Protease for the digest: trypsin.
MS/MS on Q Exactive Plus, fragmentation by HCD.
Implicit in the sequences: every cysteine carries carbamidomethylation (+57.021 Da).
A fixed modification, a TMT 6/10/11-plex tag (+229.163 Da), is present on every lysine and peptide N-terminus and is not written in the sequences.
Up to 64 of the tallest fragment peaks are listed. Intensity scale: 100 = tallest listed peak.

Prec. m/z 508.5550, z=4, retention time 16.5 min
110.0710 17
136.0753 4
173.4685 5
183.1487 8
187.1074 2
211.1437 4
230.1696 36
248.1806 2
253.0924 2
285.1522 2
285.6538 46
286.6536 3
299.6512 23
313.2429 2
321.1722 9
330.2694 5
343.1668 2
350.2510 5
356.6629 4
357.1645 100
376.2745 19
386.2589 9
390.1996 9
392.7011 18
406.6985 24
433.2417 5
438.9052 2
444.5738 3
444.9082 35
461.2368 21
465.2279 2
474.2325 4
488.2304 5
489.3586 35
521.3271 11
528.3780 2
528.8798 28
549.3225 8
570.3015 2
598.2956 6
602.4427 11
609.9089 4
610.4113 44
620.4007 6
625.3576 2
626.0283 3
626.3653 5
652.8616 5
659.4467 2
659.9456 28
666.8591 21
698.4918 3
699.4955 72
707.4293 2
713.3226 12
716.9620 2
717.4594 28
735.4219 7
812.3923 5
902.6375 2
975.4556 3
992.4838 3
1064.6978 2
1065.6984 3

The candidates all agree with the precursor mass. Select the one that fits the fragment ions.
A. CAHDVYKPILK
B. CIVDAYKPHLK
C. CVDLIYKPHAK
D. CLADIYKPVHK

CAHDVYKPILK (A). How many b and y ions match? 21 for A, 3 for B, 2 for C and 2 for D.

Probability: 99%
Matched peaks: y1+ at 376.2745 | y2+ at 489.3586 | y3+ at 602.4427 | y4+ at 699.4955 | y4++ at 350.2510 | y5++ at 528.8798 | y6++ at 610.4113 | y7++ at 659.9456 | y8++ at 717.4594 | b1+ at 390.1996 | b2+ at 461.2368 | b3+ at 598.2956 | b3++ at 299.6512 | b4+ at 713.3226 | b4++ at 357.1645 | b5+ at 812.3923 | b5++ at 406.6985 | b6+ at 975.4556 | b6++ at 488.2304 | b7++ at 666.8591 | b7+++ at 444.9082 | a2+ at 433.2417 | a3+ at 570.3015 | internal PI-CO at 183.1487 | internal PI at 211.1437 | internal HD at 253.0924 | internal YK at 521.3271 | internal DVYK at 735.4219 | immonium H at 110.0710 | immonium Y at 136.0753 | tag ion at 230.1696